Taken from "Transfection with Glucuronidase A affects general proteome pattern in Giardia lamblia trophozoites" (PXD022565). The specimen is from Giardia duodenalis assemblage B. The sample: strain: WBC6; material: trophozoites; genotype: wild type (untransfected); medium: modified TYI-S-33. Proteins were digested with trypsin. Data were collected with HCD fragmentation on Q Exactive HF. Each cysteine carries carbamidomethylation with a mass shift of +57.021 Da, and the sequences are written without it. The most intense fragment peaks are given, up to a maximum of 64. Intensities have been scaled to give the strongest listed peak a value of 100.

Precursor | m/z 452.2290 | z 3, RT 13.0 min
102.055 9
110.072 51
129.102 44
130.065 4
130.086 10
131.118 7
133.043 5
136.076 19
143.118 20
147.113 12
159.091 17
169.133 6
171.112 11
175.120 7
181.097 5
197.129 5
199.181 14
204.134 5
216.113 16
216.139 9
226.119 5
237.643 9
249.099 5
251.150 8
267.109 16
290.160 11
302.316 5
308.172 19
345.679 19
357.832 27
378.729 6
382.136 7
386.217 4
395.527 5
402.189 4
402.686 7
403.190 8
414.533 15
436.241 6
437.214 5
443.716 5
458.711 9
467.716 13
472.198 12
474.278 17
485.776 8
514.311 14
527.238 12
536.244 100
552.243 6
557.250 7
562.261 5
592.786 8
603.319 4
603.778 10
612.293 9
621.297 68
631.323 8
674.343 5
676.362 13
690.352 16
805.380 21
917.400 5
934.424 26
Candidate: LGIHEDSENRGK (99%)
Mods: none | Monoisotopic mass: 1353.6637 Da | Cleavages seen: 10 of 11 | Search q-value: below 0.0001 | Organism: Giardia duodenalis | Observed mass: 1353.665 Da | Order not shown by the fragments: N9-R10
Annotation:
102.055 9 imm(E)
110.072 51 imm(H)
129.102 44 y1-H2O
130.065 4 none
130.086 10 y1-NH3
131.118 7 none
133.043 5 none
136.076 19 none
143.118 20 a2
147.113 12 y1
159.091 17 none
169.133 6 none
171.112 11 b2
175.120 7 none
181.097 5 none
197.129 5 none
199.181 14 none
204.134 5 y2
216.113 16 none
216.139 9 none
226.119 5 none
237.643 9 y4^2+
249.099 5 internal HE-H2O
251.150 8 internal IH
267.109 16 internal HE
290.160 11 none
302.316 5 none
308.172 19 internal GIH
345.679 19 y6^2+
357.832 27 y9^3+
378.729 6 none
382.136 7 internal HED
386.217 4 none
395.527 5 y10^3+
402.189 4 none
402.686 7 none
403.190 8 y7^2+
414.533 15 y11^3+
436.241 6 none
437.214 5 internal GIHE
443.716 5 none
458.711 9 y8-H2O^2+
467.716 13 y8^2+
472.198 12 none
474.278 17 y4
485.776 8 none
514.311 14 none
527.238 12 y9-H2O^2+
536.244 100 y9^2+
552.243 6 none
557.250 7 none
562.261 5 none
592.786 8 y10^2+
603.319 4 y5
603.778 10 none
612.293 9 y11-H2O^2+
621.297 68 y11^2+
631.323 8 none
674.343 5 none
676.362 13 none
690.352 16 y6
805.380 21 y7
917.400 5 y8-NH3
934.424 26 y8